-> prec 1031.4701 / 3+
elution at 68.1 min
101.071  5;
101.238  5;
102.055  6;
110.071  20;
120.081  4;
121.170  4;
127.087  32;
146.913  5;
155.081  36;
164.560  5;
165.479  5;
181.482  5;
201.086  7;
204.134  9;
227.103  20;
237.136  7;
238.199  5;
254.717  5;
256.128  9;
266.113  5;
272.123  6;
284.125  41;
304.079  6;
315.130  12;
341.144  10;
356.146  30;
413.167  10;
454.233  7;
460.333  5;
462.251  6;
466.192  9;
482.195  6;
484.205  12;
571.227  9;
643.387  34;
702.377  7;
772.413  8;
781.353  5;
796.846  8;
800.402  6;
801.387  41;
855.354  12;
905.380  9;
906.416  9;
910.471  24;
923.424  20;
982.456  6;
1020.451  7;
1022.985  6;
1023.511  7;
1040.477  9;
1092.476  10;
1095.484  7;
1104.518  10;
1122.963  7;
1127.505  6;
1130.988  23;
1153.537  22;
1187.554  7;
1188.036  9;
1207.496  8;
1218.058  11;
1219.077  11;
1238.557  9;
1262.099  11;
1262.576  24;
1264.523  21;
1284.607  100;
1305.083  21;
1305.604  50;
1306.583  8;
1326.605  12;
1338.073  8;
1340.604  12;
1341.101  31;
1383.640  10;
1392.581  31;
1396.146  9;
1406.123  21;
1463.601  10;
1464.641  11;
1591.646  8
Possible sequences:
1. GPEEASSEVQDTNEVHVPGDQDEPQTLGK, confident, 99%
Elemental formula: C127H198N36O54
Error: +1.0 ppm
Intensity explained: 56%
Bond coverage: 15 of 28
Measured neutral mass: 3091.388 Da
Peaks accounted for: immonium Q 101.071 | immonium E 102.055 | immonium H 110.071 | a2 127.087 | b2 155.081 | internal-EA 201.086 | y2 204.134 | internal-PE 227.103 | internal-VH 237.136 | a3 256.128 | b3-H2O 266.113 | b3 284.125 | internal-PEE 356.146 | b4 413.167 | b5-H2O 466.192 | b5 484.205 | b6 571.227 | y6 643.387 | y7 772.413 | y15-H2O++ 801.387 | b16++ 855.354 | y17-NH3++ 923.424 | y18++ 982.456 | y20-NH3++ 1095.484 | y21++ 1153.537 | y11 1187.554 | y22++ 1218.058 | y12 1284.607 | y24++ 1305.083 | b25++ 1338.073 | y25++ 1340.604 | y25++ iso1 1341.101 | y26-H2O++ 1396.146 | b28-H2O++ 1464.641

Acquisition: Species: Homo sapiens. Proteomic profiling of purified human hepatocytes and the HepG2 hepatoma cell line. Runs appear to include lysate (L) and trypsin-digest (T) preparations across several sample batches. Sample conditions: method: Q Exactive, LC-MS/MS. Enzyme: trypsin. The method of fragmentation was HCD.